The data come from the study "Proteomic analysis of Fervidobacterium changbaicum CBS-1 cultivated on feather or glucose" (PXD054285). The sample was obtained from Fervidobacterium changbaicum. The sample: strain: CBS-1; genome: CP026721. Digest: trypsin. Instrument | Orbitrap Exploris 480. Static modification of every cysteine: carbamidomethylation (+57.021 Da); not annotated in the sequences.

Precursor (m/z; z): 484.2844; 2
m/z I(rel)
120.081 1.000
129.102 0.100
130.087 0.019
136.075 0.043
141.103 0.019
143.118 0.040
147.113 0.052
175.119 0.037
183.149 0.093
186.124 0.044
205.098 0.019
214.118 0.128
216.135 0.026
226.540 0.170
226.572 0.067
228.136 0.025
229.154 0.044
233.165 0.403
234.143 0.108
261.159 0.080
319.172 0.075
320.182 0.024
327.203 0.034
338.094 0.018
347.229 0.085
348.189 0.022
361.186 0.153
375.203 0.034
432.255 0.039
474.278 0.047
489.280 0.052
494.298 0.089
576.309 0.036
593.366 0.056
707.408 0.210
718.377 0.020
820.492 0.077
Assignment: FLNVFISK (prob. 99%)
Modifications: none; Formula: C48H74N10O11; Theoretical neutral mass: 966.5539 Da; Mass error: +0.4 ppm; Matched intensity: 76%; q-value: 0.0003; Source protein: Ig-like domain (Group 3) (CBS1_04245, A0ABX5QRR5); Location: 171-178; Organism: Fervidobacterium changbaicum; Observed mass: 966.554 Da; Peptide ends: one end was not made by the enzyme
Peak labels: {"120.081": "Imm-F", "129.102": "y(1)-H2O", "130.087": "y(1)-NH3", "147.113": "y(1)", "186.124": "internal NV-CO", "214.118": "internal NV", "216.135": "y(2)-H2O", "228.136": "internal LN", "233.165": "a(2)", "234.143": "y(2)", "261.159": "b(2)", "327.203": "internal LNV", "347.229": "y(3)", "361.186": "internal NVF", "375.203": "b(3)", "494.298": "y(4)", "593.366": "y(5)", "707.408": "y(6)", "820.492": "y(7)"}